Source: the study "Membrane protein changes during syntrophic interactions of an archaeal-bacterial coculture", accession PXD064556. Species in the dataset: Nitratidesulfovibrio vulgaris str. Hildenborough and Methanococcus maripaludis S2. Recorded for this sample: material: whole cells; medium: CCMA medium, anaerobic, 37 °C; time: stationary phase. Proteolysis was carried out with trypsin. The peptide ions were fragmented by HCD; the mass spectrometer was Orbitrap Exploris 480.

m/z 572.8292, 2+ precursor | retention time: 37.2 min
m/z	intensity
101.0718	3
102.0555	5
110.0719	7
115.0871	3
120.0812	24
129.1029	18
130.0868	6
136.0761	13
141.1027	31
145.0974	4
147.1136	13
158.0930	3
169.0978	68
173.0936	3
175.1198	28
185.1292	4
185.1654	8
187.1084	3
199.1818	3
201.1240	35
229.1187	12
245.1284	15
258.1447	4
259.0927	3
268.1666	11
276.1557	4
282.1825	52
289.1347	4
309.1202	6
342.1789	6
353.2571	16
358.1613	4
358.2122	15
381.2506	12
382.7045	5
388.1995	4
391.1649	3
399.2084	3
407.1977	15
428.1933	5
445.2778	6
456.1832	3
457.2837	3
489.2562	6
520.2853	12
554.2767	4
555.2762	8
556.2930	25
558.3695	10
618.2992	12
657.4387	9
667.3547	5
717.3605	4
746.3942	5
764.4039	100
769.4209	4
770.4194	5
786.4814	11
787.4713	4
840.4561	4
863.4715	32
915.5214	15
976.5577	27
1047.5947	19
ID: PAIVPFLMEK
Match confidence: 0.99
PTMs: none; Molecular formula: C55H89N11O13S; Calculated monoisotopic mass: 1143.6362 Da; Explained intensity: 65%; Cleavages seen: 9 of 9; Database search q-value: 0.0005; Protein's organism: Nitratidesulfovibrio vulgaris; Observed mass: 1143.644 Da; Specificity: one end was not made by the enzyme; Residues whose order the peaks leave open: none
Matched peaks: y1+ = 147.1136; y2+ = 276.1557; y3+ = 407.1977; y4+ = 520.2853; y5+ = 667.3547; y6+ = 764.4039; y6++ = 382.7045; y7+ = 863.4715; y8+ = 976.5577; y9+ = 1047.5947; b2+ = 169.0978; b3+ = 282.1825; b4+ = 381.2506; y1-H2O+ = 129.1029; y1-NH3+ = 130.0868; y2-H2O+ = 258.1447; y6-H2O+ = 746.3942; a2+ = 141.1027; a4+ = 353.2571; AI internal = 185.1292; PF internal = 245.1284; PFL internal = 358.2122; IVPF internal = 457.2837; PFLM internal = 489.2562; PFLME internal = 618.2992; Imm-E = 102.0555; Imm-F = 120.0812